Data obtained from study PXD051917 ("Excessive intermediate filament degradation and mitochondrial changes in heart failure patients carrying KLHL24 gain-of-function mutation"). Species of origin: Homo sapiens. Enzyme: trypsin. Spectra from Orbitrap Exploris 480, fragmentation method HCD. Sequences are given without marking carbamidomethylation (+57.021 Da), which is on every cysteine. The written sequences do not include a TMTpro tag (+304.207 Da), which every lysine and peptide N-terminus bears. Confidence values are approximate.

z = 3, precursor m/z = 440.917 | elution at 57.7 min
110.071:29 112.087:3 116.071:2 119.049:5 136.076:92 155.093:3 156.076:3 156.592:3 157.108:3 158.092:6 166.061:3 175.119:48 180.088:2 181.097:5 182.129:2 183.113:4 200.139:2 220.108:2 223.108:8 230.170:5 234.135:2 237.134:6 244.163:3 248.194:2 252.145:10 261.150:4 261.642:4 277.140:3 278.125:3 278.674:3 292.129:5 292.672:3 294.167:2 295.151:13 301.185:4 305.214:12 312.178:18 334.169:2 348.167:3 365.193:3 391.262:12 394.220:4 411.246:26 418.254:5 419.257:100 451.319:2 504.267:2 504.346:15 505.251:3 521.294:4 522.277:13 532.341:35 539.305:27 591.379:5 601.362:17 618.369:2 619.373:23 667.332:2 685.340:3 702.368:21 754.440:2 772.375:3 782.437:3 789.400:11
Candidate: NLSYQVHR (0.99)
PTMs: only the fixed ones
Monoisotopic mass: 1319.7271 Da
Matched intensity: 85%
Backbone bonds with an ion: 7 of 7
Order not fixed by the main ion series: none
Explained peaks:
- imm(H), 110.071
- imm(R-NH3), 112.087
- imm(Y), 136.076
- y2²⁺, 156.592
- y1-H2O, 157.108
- y1-NH3, 158.092
- y1, 175.119
- int(VH), 237.134
- y4-NH3²⁺, 261.642
- int(YQ), 292.129
- y2-H2O, 294.167
- y2-NH3, 295.151
- intact tag, 305.214
- y2, 312.178
- int(QVH), 365.193
- a1, 391.262
- y3-NH3, 394.220
- y3, 411.246
- b1, 419.257
- a2, 504.346
- y4-H2O, 521.294
- y4-NH3, 522.277
- b2, 532.341
- y4, 539.305
- a3, 591.379
- b3-H2O, 601.362
- b3, 619.373
- y5-NH3, 685.340
- y5, 702.368
- a4, 754.440
- y6-NH3, 772.375
- b4, 782.437
- y6, 789.400